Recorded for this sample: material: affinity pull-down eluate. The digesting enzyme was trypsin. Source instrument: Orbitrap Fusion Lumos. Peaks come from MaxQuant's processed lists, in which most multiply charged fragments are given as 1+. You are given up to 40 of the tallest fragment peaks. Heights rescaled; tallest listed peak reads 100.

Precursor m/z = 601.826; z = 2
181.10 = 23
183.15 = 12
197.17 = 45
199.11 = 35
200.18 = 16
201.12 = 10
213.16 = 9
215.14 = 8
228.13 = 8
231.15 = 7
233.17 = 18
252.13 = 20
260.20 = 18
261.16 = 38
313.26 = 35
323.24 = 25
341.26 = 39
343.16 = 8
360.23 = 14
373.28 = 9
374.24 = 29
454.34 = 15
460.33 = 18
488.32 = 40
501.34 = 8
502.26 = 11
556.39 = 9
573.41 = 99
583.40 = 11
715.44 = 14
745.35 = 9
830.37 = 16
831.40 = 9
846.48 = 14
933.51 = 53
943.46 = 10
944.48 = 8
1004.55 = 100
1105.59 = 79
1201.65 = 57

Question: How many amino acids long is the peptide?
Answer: Length: 11 residues.

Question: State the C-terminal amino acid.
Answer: Lysine (K)

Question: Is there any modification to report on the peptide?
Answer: No modification to report.

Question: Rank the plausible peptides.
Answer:
1) PTASMDVQIIK (high)

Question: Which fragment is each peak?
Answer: b2-H2O at 181.10, b2 at 199.11, b3-H2O at 252.13, y2 at 260.20, int DVQ at 343.16, y3 at 373.28, y4 at 501.34, y6 at 715.44, b8 at 830.37, y7 at 846.48, y8 at 933.51, b9 at 943.46, y9 at 1004.55, y10 at 1105.59

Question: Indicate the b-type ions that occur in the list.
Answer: b2, b8 and b9.